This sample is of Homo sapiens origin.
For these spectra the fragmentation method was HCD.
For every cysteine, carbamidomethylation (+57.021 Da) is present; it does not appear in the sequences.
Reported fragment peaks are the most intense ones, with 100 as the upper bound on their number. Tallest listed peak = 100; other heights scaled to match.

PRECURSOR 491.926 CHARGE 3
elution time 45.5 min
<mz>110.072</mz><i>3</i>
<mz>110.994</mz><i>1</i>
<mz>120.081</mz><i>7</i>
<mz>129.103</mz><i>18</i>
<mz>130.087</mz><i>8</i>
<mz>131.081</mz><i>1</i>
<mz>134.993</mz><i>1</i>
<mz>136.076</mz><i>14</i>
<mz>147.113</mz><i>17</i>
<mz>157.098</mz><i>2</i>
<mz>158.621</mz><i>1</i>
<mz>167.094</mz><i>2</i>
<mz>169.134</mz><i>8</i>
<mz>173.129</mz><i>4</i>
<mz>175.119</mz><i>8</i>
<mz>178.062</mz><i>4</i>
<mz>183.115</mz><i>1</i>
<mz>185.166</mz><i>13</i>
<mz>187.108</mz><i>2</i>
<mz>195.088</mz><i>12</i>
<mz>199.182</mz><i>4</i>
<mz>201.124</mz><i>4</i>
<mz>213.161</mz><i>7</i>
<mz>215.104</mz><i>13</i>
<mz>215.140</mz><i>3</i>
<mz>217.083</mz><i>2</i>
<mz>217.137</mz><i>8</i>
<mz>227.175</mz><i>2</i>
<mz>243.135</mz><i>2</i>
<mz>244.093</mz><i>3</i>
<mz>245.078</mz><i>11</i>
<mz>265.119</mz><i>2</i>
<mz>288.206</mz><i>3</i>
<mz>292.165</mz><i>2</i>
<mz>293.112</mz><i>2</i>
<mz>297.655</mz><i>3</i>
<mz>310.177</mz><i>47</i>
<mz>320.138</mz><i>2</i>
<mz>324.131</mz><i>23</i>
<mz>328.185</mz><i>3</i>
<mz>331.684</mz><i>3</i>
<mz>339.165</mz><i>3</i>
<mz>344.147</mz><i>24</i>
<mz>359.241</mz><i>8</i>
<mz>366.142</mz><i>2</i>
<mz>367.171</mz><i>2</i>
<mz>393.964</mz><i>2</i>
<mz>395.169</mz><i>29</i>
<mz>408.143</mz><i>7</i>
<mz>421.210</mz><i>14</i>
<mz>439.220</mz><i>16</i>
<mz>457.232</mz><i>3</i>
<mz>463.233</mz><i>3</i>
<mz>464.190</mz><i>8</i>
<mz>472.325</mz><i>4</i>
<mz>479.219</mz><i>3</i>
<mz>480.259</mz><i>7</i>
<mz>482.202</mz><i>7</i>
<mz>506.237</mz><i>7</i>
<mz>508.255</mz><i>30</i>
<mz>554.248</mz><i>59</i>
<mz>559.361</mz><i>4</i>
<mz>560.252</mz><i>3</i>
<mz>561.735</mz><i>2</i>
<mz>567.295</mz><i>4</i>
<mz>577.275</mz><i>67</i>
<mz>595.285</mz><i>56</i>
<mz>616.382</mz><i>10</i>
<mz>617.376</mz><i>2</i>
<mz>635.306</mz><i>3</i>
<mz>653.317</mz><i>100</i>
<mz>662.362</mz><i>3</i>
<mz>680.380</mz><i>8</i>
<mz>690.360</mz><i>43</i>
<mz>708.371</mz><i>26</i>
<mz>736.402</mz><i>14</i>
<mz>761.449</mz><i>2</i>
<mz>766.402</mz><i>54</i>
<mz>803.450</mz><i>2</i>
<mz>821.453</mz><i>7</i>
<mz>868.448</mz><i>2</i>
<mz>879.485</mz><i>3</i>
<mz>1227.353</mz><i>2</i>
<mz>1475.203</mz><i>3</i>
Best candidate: GHEALSIIVDEYK
Est. probability: 99%
Lower-ranked matches: n/a
PTMs: none
Elemental formula: C66H104N16O22
Share of listed intensity explained: 82%
Measured neutral mass: 1472.756 Da
Order not shown by the fragments: G1-H2
What each peak is: 110.072 = Imm-H | 129.103 = y1-H2O | 130.087 = y1-NH3 | 136.076 = Imm-Y | 147.113 = y1 | 167.094 = a2 | 173.129 = LS-CO internal | 183.115 = LS-H2O internal | 185.166 = IV-CO internal | 187.108 = VD-CO internal | 195.088 = b2 | 199.182 = II-CO internal | 201.124 = LS internal | 213.161 = IV internal | 215.104 = VD internal | 217.083 = DE-CO internal | 227.175 = II internal | 245.078 = DE internal | 265.119 = EY-CO internal | 292.165 = y2-H2O | 293.112 = EY internal | 310.177 = y2 | 324.131 = b3 | 344.147 = VDE internal | 367.171 = a4 | 395.169 = b4 | 408.143 = DEY internal | 421.210 = y3-H2O | 439.220 = y3 | 457.232 = IVDE internal | 480.259 = a5 | 508.255 = b5 | 554.248 = y4 | 577.275 = b6-H2O | 595.285 = b6 | 635.306 = y5-H2O | 653.317 = y5 | 690.360 = b7-H2O | 708.371 = b7 | 766.402 = y6 | 803.450 = b8-H2O | 821.453 = b8 | 879.485 = y7